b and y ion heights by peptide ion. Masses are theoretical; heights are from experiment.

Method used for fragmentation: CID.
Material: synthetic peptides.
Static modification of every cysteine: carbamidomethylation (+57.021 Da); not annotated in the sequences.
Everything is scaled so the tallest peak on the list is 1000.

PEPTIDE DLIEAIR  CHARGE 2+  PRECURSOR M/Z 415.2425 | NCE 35
* 175.119 60 (y1+)
* 229.118 555 (b2+)
* 288.203 77 (y2+)
* 301.187 150 (y5++)
* 342.202 384 (b3+)
* 357.729 21 (y6++)
* 359.240 147 (y3+)
* 471.245 96 (b4+)
* 488.283 800 (y4+)
* 542.282 49 (b5+)
* 601.367 1000 (y5+)
* 655.366 51 (b6+)

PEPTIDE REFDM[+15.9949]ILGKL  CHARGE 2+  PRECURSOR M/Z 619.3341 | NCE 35
* 260.197 104 (y2+)
* 286.151 22 (b2+)
* 317.218 174 (y3+)
* 348.145 23 (b5++)
* 403.228 3 (y7++)
* 404.687 24 (b6++)
* 430.302 130 (y4+)
* 433.219 22 (b3+)
* 461.229 19 (b7++)
* 541.284 14 (y9++)
* 543.386 38 (y5+)
* 548.246 507 (b4+)
* 553.787 144 (b9++)
* 690.422 328 (y6+)
* 695.282 113 (b5+)
* 805.449 14 (y7+)
* 808.366 412 (b6+)
* 921.450 1000 (b7+)
* 952.517 12 (y8+)
* 978.471 550 (b8+)
* 1081.560 15 (y9+)
* 1106.566 38 (b9+)

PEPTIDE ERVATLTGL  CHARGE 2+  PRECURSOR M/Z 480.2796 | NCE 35
* 189.123 491 (y2+)
* 279.156 308 (b5++)
* 286.151 162 (b2+)
* 290.171 443 (y3+)
* 385.219 93 (b3+)
* 386.222 129 (b7++)
* 403.255 334 (y4+)
* 414.732 798 (b8++)
* 456.257 354 (b4+)
* 504.303 269 (y5+)
* 557.304 308 (b5+)
* 575.340 91 (y6+)
* 670.388 765 (b6+)
* 674.408 282 (y7+)
* 771.436 1000 (b7+)
* 828.457 601 (b8+)
* 830.509 35 (y8+)

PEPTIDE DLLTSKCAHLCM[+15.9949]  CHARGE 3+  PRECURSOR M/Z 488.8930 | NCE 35
* 166.053 36 (y1+)
* 229.118 213 (b2+)
* 324.136 11 (y5++)
* 326.084 15 (y2+)
* 342.202 67 (b3+)
* 404.151 15 (y6++)
* 439.168 40 (y3+)
* 443.250 34 (b4+)
* 445.226 50 (b8++)
* 468.198 78 (y7++)
* 511.714 57 (y8++)
* 513.755 13 (b9++)
* 530.282 22 (b5+)
* 562.238 724 (y9++)
* 570.298 42 (b10++)
* 576.227 17 (y4+)
* 618.780 1000 (y10++)
* 647.264 14 (y5+)
* 650.313 337 (b11++)
* 658.377 59 (b6+)
* 675.322 10 (y11++)
* 807.295 11 (y6+)
* 818.408 1 (b7+)
* 889.445 1 (b8+)
* 935.390 1 (y7+)
* 1022.422 1 (y8+)
* 1123.469 1 (y9+)
* 1139.588 1 (b10+)

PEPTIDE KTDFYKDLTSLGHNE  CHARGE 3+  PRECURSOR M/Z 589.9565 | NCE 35
* 173.092 16 (b3++)
* 200.085 25 (y3++)
* 230.150 38 (b2+)
* 262.103 66 (y2+)
* 285.138 32 (y5++)
* 328.158 88 (b5++)
* 345.177 82 (b3+)
* 379.177 49 (y7++)
* 392.205 34 (b6++)
* 399.162 82 (y3+)
* 435.719 92 (y8++)
* 449.719 147 (b7++)
* 456.184 312 (y4+)
* 492.245 154 (b4+)
* 493.233 108 (y9++)
* 506.261 184 (b8++)
* 556.785 222 (b9++)
* 557.280 496 (y10++)
* 569.268 566 (y5+)
* 600.301 33 (b10++)
* 655.309 317 (b5+)
* 656.300 472 (y6+)
* 685.354 217 (b12++)
* 712.346 309 (y12++)
* 753.883 419 (b13++)
* 757.348 274 (y7+)
* 769.860 250 (y13++)
* 783.404 111 (b6+)
* 810.904 838 (b14++)
* 820.384 1000 (y14++)
* 870.432 116 (y8+)
* 898.430 38 (b7+)
* 985.458 116 (y9+)
* 1011.515 17 (b8+)
* 1112.562 29 (b9+)
* 1113.553 35 (y10+)
* 1276.617 4 (y11+)
* 1369.700 5 (b12+)

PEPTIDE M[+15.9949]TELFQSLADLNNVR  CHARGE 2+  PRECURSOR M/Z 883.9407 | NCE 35
* 249.090 17 (b2+)
* 274.187 32 (y2+)
* 378.133 104 (b3+)
* 388.230 113 (y3+)
* 401.214 6 (y7++)
* 491.217 144 (b4+)
* 501.272 12 (y9++)
* 502.273 429 (y4+)
* 565.302 6 (y10++)
* 615.357 348 (y5+)
* 638.285 145 (b5+)
* 695.378 7 (y12++)
* 730.384 851 (y6+)
* 759.899 15 (y13++)
* 766.344 180 (b6+)
* 801.421 1000 (y7+)
* 810.423 17 (y14++)
* 853.376 134 (b7+)
* 914.505 353 (y8+)
* 966.460 175 (b8+)
* 1001.537 818 (y9+)
* 1037.497 234 (b9+)
* 1129.596 515 (y10+)
* 1152.524 156 (b10+)
* 1265.608 178 (b11+)
* 1276.664 438 (y11+)
* 1379.651 76 (b12+)
* 1389.749 153 (y12+)
* 1493.694 53 (b13+)
* 1518.791 47 (y13+)
* 1592.762 90 (b14+)
* 1619.839 4 (y14+)

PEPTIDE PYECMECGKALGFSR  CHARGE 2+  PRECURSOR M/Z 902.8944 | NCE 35
* 261.123 46 (b2+)
* 262.151 35 (y2+)
* 390.166 167 (b3+)
* 409.219 78 (y3+)
* 418.243 13 (y8++)
* 466.241 585 (y4+)
* 498.258 32 (y9++)
* 550.197 184 (b4+)
* 578.217 16 (b9++)
* 579.325 468 (y5+)
* 628.300 29 (y11++)
* 650.362 1000 (y6+)
* 670.278 5 (b11++)
* 681.237 98 (b5+)
* 708.315 331 (y12++)
* 772.836 492 (y13++)
* 778.457 171 (y7+)
* 810.280 313 (b6+)
* 835.478 580 (y8+)
* 854.368 629 (y14++)
* 970.310 128 (b7+)
* 995.509 872 (y9+)
* 1027.332 68 (b8+)
* 1124.552 642 (y10+)
* 1155.427 389 (b9+)
* 1226.464 217 (b10+)
* 1255.592 403 (y11+)
* 1339.548 362 (b11+)
* 1396.569 85 (b12+)
* 1415.623 335 (y12+)
* 1543.638 101 (b13+)
* 1544.665 257 (y13+)
* 1630.670 73 (b14+)
* 1707.729 25 (y14+)

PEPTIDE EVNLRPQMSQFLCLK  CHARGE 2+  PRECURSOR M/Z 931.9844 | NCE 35
* 260.197 6 (y2+)
* 343.161 58 (b3+)
* 419.233 22 (b7++)
* 420.228 718 (y3+)
* 448.239 5 (y7++)
* 456.245 85 (b4+)
* 484.753 44 (b8++)
* 513.759 37 (y8++)
* 528.269 61 (b9++)
* 533.312 373 (y4+)
* 577.788 35 (y9++)
* 612.346 1000 (b5+)
* 626.315 69 (y10++)
* 665.832 232 (b11++)
* 680.380 462 (y5+)
* 709.399 63 (b6+)
* 808.439 102 (y6+)
* 817.929 154 (y13++)
* 837.458 221 (b7+)
* 858.932 53 (b14++)
* 895.471 331 (y7+)
* 968.498 381 (b8+)
* 1026.511 168 (y8+)
* 1055.530 286 (b9+)
* 1154.570 39 (y9+)
* 1183.589 538 (b10+)
* 1251.622 757 (y10+)
* 1330.657 360 (b11+)
* 1407.724 80 (y11+)
* 1443.741 803 (b12+)
* 1520.808 6 (y12+)
* 1603.772 140 (b13+)
* 1716.856 89 (b14+)
* 1733.919 5 (y14+)

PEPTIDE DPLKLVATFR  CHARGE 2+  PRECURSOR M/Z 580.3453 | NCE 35
* 175.119 4 (y1+)
* 213.087 7 (b2+)
* 284.179 1 (b5++)
* 297.174 1 (y5++)
* 322.187 7 (y2+)
* 326.171 40 (b3+)
* 333.713 1 (b6++)
* 369.231 3 (b7++)
* 417.763 53 (y7++)
* 423.235 30 (y3+)
* 454.266 32 (b4+)
* 474.305 41 (y8++)
* 493.289 2 (b9++)
* 494.272 73 (y4+)
* 522.832 1000 (y9++)
* 567.350 37 (b5+)
* 593.341 111 (y5+)
* 666.419 33 (b6+)
* 706.425 206 (y6+)
* 737.456 16 (b7+)
* 834.520 82 (y7+)
* 838.503 5 (b8+)
* 947.604 10 (y8+)
* 985.572 5 (b9+)

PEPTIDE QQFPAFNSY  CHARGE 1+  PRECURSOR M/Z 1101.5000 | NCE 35
* 383.156 5 (y3+)
* 404.193 10 (b3+)
* 501.246 2 (b4+)
* 530.225 30 (y4+)
* 572.283 20 (b5+)
* 601.262 7 (y5+)
* 698.314 1000 (y6+)
* 719.351 88 (b6+)
* 833.394 77 (b7+)
* 845.383 490 (y7+)
* 920.426 92 (b8+)
* 973.441 9 (y8+)

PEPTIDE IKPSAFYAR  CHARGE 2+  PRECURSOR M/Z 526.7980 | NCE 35
* 175.119 2 (y1+)
* 213.639 1 (b4++)
* 242.186 179 (b2+)
* 246.156 1 (y2+)
* 249.158 1 (b5++)
* 314.166 1 (y5++)
* 339.239 1 (b3+)
* 357.682 1 (y6++)
* 404.224 1 (b7++)
* 406.208 148 (y7++)
* 409.219 8 (y3+)
* 426.271 2 (b4+)
* 439.742 1 (b8++)
* 470.256 48 (y8++)
* 497.308 4 (b5+)
* 556.288 13 (y4+)
* 627.325 12 (y5+)
* 644.377 2 (b6+)
* 714.357 14 (y6+)
* 807.440 1 (b7+)
* 811.410 1000 (y7+)
* 878.477 3 (b8+)
* 939.505 1 (y8+)

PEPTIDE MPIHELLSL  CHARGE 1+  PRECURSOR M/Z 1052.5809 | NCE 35
* 342.185 3 (b3+)
* 445.302 7 (y4+)
* 479.243 40 (b4+)
* 574.345 3 (y5+)
* 608.286 142 (b5+)
* 711.404 236 (y6+)
* 721.370 388 (b6+)
* 824.488 29 (y7+)
* 834.454 1000 (b7+)
* 921.486 623 (b8+)
* 921.540 623 (y8+)

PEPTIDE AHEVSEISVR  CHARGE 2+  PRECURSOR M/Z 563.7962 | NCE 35
* 175.119 29 (y1+)
* 209.103 387 (b2+)
* 274.187 24 (y2+)
* 302.177 7 (y5++)
* 327.148 4 (b6++)
* 338.146 346 (b3+)
* 361.219 91 (y3+)
* 395.227 3 (y7++)
* 427.206 8 (b8++)
* 437.214 178 (b4+)
* 474.303 103 (y4+)
* 524.246 43 (b5+)
* 528.278 277 (y9++)
* 603.346 76 (y5+)
* 653.289 185 (b6+)
* 690.378 434 (y6+)
* 766.373 67 (b7+)
* 789.446 536 (y7+)
* 853.405 26 (b8+)
* 918.489 1000 (y8+)
* 952.473 23 (b9+)
* 1055.548 1 (y9+)

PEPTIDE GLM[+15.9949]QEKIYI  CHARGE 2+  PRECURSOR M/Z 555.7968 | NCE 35
* 171.113 6 (b2+)
* 295.165 574 (y2+)
* 318.148 22 (b3+)
* 333.197 1 (y5++)
* 352.176 1 (b6++)
* 397.226 5 (y6++)
* 408.249 54 (y3+)
* 408.718 54 (b7++)
* 446.207 18 (b4+)
* 470.744 300 (y7++)
* 490.250 1000 (b8++)
* 527.286 51 (y8++)
* 536.344 52 (y4+)
* 575.249 59 (b5+)
* 665.387 30 (y5+)
* 703.344 68 (b6+)
* 793.445 70 (y6+)
* 816.428 858 (b7+)
* 940.481 24 (y7+)
* 979.492 405 (b8+)